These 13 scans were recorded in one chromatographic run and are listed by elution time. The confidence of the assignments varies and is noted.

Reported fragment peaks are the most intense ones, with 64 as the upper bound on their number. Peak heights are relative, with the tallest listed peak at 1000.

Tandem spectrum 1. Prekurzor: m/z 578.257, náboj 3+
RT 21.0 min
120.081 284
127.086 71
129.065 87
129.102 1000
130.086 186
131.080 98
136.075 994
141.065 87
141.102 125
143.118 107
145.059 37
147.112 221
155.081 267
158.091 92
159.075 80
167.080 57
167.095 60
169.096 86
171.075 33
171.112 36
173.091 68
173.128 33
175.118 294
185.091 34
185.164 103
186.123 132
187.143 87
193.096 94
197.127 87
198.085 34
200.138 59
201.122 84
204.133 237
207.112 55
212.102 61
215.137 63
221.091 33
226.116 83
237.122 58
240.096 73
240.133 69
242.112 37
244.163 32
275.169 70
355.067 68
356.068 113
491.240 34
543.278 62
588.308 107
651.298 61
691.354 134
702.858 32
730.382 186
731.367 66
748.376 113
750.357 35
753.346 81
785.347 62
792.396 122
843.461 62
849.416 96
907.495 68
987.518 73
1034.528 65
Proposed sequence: no confident match

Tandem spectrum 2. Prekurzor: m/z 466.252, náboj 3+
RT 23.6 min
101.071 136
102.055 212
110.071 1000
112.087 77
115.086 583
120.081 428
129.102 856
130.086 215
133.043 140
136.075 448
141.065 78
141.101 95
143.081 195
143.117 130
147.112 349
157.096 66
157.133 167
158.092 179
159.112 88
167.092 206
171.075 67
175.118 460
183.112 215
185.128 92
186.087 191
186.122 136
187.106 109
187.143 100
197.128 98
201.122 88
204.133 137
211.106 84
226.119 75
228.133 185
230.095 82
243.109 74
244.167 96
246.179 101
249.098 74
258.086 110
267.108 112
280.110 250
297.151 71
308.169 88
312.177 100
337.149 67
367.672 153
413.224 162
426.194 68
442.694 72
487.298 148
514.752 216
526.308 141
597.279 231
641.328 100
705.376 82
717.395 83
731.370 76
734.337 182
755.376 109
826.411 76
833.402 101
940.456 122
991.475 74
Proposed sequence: AALLH[Carbamidomethyl]EASEATVK - outside chance, 25% / AALLHE[Carbamidomethyl]ASEATVK - outside chance, 10%
The doubt is over which residue is modified.
Fragment matches under the best match:
102.055  imm E
110.071  imm H
115.086  a2
129.102  y1-H2O
130.086  y1-NH3
143.081  b2
147.112  y1
201.122  y4-NH3++
246.179  y2
514.752  y9++
705.376  y7

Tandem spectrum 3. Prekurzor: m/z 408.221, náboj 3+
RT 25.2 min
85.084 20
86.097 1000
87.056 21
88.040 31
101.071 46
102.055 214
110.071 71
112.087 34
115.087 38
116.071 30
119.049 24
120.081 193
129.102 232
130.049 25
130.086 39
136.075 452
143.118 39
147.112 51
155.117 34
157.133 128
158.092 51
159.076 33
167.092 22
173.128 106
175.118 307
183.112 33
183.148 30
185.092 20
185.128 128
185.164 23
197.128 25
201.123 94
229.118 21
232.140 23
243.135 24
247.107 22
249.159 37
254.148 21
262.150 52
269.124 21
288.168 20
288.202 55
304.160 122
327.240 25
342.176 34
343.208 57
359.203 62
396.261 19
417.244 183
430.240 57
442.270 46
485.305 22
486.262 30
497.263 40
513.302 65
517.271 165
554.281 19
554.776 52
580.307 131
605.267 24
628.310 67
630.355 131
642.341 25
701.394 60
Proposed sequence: KVVDAEYLER with an M+1 precursor - secure, 99%
Fragment matches:
86.097  imm L/I
88.040  imm D
102.055  imm E
112.087  imm R-NH3
136.075  imm Y
155.117  b3-H2O++
158.092  y1-NH3
175.118  y1
243.135  int. LE
304.160  y2
327.240  b3
417.244  y3
485.305  a5
513.302  b5
580.307  y4
642.341  b6

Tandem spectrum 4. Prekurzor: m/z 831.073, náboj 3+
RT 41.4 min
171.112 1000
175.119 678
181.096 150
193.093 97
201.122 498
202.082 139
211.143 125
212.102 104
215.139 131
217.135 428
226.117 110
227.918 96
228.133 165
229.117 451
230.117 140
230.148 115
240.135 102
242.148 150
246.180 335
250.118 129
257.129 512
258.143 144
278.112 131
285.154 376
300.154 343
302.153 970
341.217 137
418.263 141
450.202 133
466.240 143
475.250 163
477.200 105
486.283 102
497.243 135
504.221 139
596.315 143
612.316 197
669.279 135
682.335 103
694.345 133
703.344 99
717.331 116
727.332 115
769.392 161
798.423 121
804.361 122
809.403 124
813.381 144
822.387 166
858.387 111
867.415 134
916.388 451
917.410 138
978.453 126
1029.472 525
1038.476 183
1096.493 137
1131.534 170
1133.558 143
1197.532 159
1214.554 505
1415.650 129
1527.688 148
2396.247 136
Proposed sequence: AVMIGINYTGQQGQLSGC[Carbamidomethyl]HNDVK with an M+1 precursor - probable, 90%
Fragment matches:
171.112  b2
240.135  int. LSG-H2O
246.180  y2
258.143  int. LSG
285.154  int. GIN
302.153  b3
475.250  y4
916.388  y8
1029.472  y9
1038.476  y19++
1131.534  b11-NH3
1197.532  y11-NH3
1214.554  y11
1527.688  y14

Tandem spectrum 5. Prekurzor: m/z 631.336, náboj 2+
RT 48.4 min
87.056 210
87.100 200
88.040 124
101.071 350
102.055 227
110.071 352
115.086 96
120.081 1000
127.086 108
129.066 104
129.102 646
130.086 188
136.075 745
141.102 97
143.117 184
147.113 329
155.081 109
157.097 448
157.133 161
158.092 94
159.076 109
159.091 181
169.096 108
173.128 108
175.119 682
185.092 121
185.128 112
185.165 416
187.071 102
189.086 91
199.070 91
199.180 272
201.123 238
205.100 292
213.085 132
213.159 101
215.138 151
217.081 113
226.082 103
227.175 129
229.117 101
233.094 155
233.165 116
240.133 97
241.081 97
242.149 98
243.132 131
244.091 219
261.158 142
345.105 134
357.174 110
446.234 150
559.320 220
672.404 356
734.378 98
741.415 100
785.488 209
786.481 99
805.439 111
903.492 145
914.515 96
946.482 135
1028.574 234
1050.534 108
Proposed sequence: TMNEIILAAER with an M+1 precursor - secure, 99%
Fragment matches:
87.056  imm N
102.055  imm E
158.092  y1-NH3
175.119  y1
205.100  a2
233.094  b2
446.234  y4
559.320  y5
672.404  y6
785.488  y7
1028.574  y9

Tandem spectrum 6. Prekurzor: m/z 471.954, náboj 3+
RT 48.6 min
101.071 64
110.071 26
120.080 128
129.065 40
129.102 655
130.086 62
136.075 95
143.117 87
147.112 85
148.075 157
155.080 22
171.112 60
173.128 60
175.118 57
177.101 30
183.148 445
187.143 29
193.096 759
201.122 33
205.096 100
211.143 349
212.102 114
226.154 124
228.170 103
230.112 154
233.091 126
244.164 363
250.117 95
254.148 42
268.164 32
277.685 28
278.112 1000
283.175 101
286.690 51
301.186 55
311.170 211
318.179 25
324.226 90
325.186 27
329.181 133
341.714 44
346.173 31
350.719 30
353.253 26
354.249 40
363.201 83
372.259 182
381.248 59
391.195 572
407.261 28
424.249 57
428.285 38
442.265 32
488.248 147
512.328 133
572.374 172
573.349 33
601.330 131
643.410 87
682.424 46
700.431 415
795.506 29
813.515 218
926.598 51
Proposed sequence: [Carbamidomethyl]-YGIPLLGATVKPK - favoured, 75%
Fragment matches:
101.071  int. GA-CO
129.065  int. GA
129.102  y1-H2O
130.086  y1-NH3
136.075  imm Y
143.117  int. GI-CO
147.112  y1
171.112  int. GI
173.128  int. TV-CO
183.148  int. IP-CO
193.096  a1
201.122  int. TV
211.143  int. IP
212.102  int. GAT-H2O
226.154  y2-H2O
228.170  int. VK
230.112  int. GAT
244.164  y2
250.117  a2
268.164  int. GIP
277.685  y5-H2O++
278.112  b2
286.690  y5++
324.226  int. IPL
329.181  int. GATV
341.714  y7-H2O++
350.719  y7++
354.249  y3-H2O
363.201  a3
372.259  y3
381.248  int. GIPL
391.195  b3
407.261  y8++
488.248  b4
512.328  y10++
572.374  y5
601.330  b5
643.410  y6
682.424  y7-H2O
700.431  y7
795.506  y8-H2O
813.515  y8
926.598  y9

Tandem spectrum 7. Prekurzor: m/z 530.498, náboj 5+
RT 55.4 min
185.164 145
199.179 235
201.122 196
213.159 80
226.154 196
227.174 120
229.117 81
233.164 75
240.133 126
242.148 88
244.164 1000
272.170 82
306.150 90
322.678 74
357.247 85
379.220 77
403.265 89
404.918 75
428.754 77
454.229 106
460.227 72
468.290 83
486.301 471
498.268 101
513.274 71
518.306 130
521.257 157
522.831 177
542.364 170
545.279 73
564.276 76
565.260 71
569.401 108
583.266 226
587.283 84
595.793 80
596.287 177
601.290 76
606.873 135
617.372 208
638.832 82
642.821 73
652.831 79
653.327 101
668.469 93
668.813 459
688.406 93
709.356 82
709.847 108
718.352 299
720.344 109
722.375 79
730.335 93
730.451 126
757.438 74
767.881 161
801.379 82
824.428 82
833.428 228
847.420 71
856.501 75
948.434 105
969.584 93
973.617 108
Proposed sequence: QDDKIFAFKDINPAAPAHVLVIPK with an M+1 precursor - probable, 90%
Fragment matches:
226.154  y2-H2O
240.133  int. PAA
244.164  y2
357.247  y3
403.265  y7++
404.918  y12+++
518.306  int. PAHVL
522.831  y10++
545.279  int. PAAPAH
569.401  y5
583.266  b5-NH3
595.793  b10-H2O++
596.287  b10-NH3++
606.873  y12++
617.372  int. PAHVLV
652.831  b11-NH3++
653.327  b11-NH3++ isotope
668.469  y6
709.356  b12-H2O++
709.847  b12-NH3++
718.352  b12++
730.335  b6-NH3
801.379  b7-NH3
948.434  b8-NH3
973.617  y9

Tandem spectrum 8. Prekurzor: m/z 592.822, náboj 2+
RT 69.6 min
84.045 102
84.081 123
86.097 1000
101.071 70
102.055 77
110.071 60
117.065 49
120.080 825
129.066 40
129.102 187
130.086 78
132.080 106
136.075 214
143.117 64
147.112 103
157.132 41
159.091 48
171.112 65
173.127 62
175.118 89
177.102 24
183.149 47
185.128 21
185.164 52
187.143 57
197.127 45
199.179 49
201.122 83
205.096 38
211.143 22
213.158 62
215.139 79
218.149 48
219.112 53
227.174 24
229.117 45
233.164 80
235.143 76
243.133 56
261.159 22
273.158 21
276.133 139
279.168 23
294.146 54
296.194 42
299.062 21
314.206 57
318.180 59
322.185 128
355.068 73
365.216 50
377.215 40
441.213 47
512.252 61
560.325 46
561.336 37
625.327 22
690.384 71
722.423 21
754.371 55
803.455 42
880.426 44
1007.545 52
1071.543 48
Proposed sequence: IGFLELAFM[Oxidation]K - secure, 99%
Fragment matches:
84.045  imm E-H2O
84.081  imm K-NH3
86.097  imm L/I
102.055  imm E
120.080  imm F
129.102  y1-H2O
130.086  y1-NH3
143.117  a2
147.112  y1
157.132  int. LA-CO
171.112  b2
177.102  int. GF-CO
185.128  int. LA
205.096  int. GF
215.139  int. LE-CO
219.112  int. AF
233.164  int. FL-CO
243.133  int. LE
261.159  int. FL
294.146  y2
318.180  b3
377.215  y3-CH4SO
441.213  y3
512.252  y4
561.336  y5-CH4SO
625.327  y5
754.371  y6
803.455  y7-CH4SO
1007.545  y9-CH4SO
1071.543  y9

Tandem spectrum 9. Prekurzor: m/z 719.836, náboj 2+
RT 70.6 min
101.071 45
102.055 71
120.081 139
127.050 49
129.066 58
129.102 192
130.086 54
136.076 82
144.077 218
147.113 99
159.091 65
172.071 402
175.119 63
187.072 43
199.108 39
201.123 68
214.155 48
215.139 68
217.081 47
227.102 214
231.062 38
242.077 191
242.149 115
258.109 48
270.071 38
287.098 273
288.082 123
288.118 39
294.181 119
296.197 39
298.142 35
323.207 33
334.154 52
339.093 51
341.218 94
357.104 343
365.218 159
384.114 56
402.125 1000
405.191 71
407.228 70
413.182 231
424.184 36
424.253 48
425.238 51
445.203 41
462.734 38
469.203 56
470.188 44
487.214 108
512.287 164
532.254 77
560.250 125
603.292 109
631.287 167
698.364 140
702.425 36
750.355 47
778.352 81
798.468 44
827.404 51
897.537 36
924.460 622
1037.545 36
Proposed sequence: [Carbamidomethyl]-GGDDIPEWFAFK - favoured, 65% / GGD[Carbamidomethyl]DIPEWFAFK - outside chance, 5%
The doubt is over which residue is modified.
Fragment matches under the best match:
102.055  imm E
120.081  imm F
129.102  y1-H2O
130.086  y1-NH3
144.077  a2
147.113  y1
159.091  imm W
172.071  b2
199.108  int. PE-CO
227.102  int. PE
231.062  int. DD
287.098  b3
288.082  int. GDD
294.181  y2
334.154  int. WF
365.218  y3
384.114  b4-H2O
402.125  b4
405.191  int. WFA
413.182  int. PEW
462.734  y7++
512.287  y4
560.250  int. PEWF
631.287  int. PEWFA
698.364  y5
778.352  int. PEWFAF
827.404  y6
924.460  y7
1037.545  y8

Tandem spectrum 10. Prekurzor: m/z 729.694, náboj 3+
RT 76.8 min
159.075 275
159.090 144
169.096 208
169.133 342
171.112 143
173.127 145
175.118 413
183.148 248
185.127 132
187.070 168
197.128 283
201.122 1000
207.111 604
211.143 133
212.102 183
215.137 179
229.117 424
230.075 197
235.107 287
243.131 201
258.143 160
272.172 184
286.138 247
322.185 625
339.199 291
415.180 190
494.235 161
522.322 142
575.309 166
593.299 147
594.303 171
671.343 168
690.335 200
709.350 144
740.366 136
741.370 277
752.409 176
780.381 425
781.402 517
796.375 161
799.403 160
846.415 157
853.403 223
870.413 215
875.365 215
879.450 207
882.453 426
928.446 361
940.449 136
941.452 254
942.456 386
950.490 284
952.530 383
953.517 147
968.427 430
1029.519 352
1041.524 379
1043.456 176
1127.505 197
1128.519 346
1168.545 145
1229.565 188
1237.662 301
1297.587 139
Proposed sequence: DGLELAM[Oxidation]EPAIFTGSDYLVK with an M+2 precursor - probable, 85%
Fragment matches:
258.143  a3
286.138  b3
415.180  b4
522.322  y4
781.402  y7
875.365  b8
882.453  y8
941.452  y17-H2O++
1029.519  y9
1043.456  b10

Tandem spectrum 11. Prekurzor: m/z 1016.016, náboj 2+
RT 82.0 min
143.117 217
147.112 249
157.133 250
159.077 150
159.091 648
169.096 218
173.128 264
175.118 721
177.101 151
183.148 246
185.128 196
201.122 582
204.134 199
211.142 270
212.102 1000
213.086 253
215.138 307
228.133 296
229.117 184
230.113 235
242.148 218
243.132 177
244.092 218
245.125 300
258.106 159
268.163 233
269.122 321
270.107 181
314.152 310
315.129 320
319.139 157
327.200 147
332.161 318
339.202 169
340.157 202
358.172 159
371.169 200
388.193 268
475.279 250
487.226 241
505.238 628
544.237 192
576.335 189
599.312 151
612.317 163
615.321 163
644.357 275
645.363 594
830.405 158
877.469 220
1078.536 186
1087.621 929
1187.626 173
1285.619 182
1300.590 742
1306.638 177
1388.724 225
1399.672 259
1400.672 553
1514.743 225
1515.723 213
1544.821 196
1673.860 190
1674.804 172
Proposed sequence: [Carbamidomethyl]-ATQEGVWDPLGLMTLGTGK - favoured, 70%
Fragment matches:
147.112  y1
159.091  imm W
204.134  y2
212.102  b2-H2O
230.113  b2
268.163  int. PLG
315.129  int. QEG
340.157  b3-H2O
358.172  b3
475.279  y5
544.237  b5
576.335  y6
877.469  y9
1087.621  y11
1306.638  b12-H2O
1388.724  y13
1544.821  y15
1673.860  y16

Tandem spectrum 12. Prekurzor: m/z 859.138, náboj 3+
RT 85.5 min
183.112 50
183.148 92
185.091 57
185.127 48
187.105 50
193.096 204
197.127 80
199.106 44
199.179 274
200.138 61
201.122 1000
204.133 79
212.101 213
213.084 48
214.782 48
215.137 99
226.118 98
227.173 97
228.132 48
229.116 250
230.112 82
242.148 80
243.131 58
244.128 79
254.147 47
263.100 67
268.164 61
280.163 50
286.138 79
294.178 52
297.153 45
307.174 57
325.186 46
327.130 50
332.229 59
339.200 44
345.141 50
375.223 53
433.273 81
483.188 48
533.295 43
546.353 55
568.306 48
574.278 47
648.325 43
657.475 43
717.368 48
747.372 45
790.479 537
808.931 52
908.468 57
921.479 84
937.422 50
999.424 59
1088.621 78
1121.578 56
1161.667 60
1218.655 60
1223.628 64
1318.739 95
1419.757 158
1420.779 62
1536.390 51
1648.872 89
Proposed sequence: DIGTAAATILTQTTEGLQPFLTKK[Carbamidomethyl] - outside chance, 35% / DIGTAAATILTQTTEGLQPFLTK[Carbamidomethyl]K - outside chance, 5%
The doubt is over which residue is modified.
Fragment matches under the best match:
187.105  y1-NH3
197.127  int. TI-H2O
199.179  int. IL-CO
201.122  a2
204.133  y1
212.101  int. TQ-H2O
215.137  int. TI
226.118  int. QP
227.173  int. IL
229.116  b2
230.112  int. TQ
242.148  int. LQ
244.128  int. TAA
286.138  b3
332.229  y2
339.200  int. LQP
433.273  y3
546.353  y4
790.479  y6
1088.621  y9
1318.739  y11
1419.757  y12
1648.872  y14

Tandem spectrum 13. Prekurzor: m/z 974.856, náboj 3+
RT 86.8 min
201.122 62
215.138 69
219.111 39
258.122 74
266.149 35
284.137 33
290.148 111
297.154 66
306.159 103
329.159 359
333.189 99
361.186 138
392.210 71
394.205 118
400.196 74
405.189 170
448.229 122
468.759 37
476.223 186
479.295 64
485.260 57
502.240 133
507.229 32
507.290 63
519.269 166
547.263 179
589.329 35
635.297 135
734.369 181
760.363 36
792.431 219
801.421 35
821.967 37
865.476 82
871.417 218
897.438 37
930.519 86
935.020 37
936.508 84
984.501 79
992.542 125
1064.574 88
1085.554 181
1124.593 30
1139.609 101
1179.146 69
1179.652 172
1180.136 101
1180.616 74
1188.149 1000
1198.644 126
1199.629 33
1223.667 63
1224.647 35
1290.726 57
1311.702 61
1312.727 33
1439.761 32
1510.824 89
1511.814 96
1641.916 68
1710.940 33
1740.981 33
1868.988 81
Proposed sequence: AAWFAPPAQLGTTVAQLLTLHVQDASSK with an M+1 precursor - secure, 99%
Fragment matches:
201.122  int. TV
215.138  int. LT
219.111  int. FA
258.122  int. AW
266.149  int. APP
297.154  int. PAQ
329.159  b3
392.210  y4
394.205  int. PPAQ
405.189  int. AWF
448.229  a4
476.223  b4
502.240  int. WFAP
507.229  y5
507.290  int. PPAQL
519.269  a5
547.263  b5
635.297  y6
734.369  y7
871.417  y8
935.020  y18++
984.501  y9
1085.554  y10
1139.609  y22++
1179.146  y23-H2O++
1179.652  y23-NH3++
1180.616  y11-H2O
1188.149  y23++
1198.644  y11
1199.629  b23-NH3++
1223.667  y24++
1311.702  y12
1439.761  y13
1510.824  y14
1710.940  y16
1868.988  y18

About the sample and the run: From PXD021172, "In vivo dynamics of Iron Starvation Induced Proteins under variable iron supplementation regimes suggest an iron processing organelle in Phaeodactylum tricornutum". Organism: Phaeodactylum tricornutum. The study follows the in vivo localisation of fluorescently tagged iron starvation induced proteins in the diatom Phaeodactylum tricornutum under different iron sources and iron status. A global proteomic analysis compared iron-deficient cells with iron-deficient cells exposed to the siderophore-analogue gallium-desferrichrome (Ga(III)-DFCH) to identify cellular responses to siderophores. Sample details: material: cells. The digestion used trypsin. Instrument used: Q Exactive Plus.